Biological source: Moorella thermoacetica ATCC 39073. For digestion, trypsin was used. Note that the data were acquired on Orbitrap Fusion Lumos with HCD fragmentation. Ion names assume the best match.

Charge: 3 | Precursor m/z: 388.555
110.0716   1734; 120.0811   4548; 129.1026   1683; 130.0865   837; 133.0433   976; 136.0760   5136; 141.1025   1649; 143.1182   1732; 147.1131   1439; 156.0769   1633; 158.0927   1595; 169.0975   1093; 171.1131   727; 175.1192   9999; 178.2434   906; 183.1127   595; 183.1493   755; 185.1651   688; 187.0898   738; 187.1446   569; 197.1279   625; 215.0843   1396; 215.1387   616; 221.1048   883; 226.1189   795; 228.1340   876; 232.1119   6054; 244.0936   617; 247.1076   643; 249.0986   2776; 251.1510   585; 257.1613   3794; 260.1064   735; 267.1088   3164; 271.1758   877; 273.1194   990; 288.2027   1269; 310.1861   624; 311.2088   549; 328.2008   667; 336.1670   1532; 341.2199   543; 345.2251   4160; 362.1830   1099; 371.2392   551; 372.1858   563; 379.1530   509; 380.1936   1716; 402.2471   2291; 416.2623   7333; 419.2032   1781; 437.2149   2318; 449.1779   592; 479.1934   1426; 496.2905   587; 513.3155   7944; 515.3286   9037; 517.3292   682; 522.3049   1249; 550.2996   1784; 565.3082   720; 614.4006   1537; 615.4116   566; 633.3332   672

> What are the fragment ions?
  175.1192 y1 +R
  288.2027 y2 +I
  345.2251 y3 +G
  416.2623 y4 +A
  513.3155 y5 +P
  257.1613 y5++
  267.1088 b2 +EH
  380.1936 b3 +L
  437.2149 b4 +G
  550.2996 b5 +L
  158.0927 y1-NH3
  271.1758 y2-NH3
  328.2008 y3-NH3
  496.2905 y5-NH3
  249.0986 b2-H2O
  362.1830 b3-H2O
  419.2032 b4-H2O
  633.3332 b6-H2O
  522.3049 a5
  141.1025 internal PA-CO
  143.1182 internal LG-CO
  169.0975 internal PA
  171.1131 internal LG
  187.1446 internal LT-CO
  197.1279 internal LT-H2O
  215.1387 internal LT
  226.1189 internal PAG
  251.1510 internal HL
  110.0716 immonium H

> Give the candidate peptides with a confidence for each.
1) EHLGLTPAGIR: high

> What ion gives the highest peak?
The m/z 175.1192 peak is y1, meaning the last residue (R), charge 1+.